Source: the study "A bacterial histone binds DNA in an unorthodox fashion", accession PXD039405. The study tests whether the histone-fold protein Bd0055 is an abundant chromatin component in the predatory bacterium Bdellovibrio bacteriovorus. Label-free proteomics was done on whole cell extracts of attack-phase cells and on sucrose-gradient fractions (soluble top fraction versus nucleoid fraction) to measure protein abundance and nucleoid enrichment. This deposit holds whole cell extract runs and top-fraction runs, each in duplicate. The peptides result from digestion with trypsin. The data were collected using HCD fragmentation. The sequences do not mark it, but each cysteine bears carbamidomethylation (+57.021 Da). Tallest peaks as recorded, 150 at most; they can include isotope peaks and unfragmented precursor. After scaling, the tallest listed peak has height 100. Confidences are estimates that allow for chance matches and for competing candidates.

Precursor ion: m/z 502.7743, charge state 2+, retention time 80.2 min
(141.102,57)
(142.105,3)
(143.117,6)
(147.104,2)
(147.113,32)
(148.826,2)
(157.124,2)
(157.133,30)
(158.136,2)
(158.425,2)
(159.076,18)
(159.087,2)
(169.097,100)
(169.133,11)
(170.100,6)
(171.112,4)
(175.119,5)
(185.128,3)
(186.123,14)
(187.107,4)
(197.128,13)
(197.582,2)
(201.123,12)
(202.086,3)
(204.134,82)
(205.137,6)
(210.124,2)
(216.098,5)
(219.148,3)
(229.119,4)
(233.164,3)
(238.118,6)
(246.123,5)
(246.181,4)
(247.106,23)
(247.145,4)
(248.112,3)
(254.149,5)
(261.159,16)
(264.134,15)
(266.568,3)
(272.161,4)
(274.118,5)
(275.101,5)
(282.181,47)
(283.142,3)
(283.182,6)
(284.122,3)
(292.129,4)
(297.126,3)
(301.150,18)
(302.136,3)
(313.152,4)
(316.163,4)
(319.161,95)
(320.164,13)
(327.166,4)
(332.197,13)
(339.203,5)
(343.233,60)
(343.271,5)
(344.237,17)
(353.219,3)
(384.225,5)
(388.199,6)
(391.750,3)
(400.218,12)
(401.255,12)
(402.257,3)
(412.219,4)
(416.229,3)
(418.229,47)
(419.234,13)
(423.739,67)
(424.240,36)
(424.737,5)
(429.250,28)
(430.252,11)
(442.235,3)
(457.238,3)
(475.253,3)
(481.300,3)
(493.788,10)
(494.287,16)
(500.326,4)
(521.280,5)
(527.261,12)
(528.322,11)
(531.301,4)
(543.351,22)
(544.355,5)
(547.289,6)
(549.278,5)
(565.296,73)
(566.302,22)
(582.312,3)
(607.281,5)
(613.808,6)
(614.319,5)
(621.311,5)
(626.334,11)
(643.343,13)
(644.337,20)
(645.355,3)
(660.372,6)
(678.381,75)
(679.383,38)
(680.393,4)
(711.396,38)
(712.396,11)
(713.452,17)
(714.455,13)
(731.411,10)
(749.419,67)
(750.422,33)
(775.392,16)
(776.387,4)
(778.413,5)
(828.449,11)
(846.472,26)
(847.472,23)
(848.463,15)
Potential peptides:
- GTPAIFVN[Deamidated]GK (secure)
Chemical formula: C46H73N11O14
Precursor mass error: +0.2 ppm
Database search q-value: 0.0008
Protein: Fused vitamin K epoxide reductase/thioredoxin (B9G79_08610, A0A1Z3N884)
Location: 373-382
Residues whose order the peaks leave open: G1-T2
What each peak is:
147.113 y1
159.076 b2
186.123 y2-H2O
187.107 y2-NH3
204.134 y2
205.137 y2 isotope
238.118 b3-H2O
282.181 internal PAI
283.182 internal PAI isotope
301.150 y3-H2O
302.136 y3-NH3
319.161 y3
320.164 y3 isotope
327.166 b4
332.197 internal AIF
400.218 y4-H2O
418.229 y4
419.234 y4 isotope
423.739 y8++
424.240 y8++ isotope
429.250 internal PAIF
430.252 internal PAIF isotope
475.253 internal IFVN[Deamidated]
565.296 y5
566.302 y5 isotope
643.343 internal PAIFVN[Deamidated]
678.381 y6
679.383 y6 isotope
749.419 y7
750.422 y7 isotope
846.472 y8
847.472 y8 isotope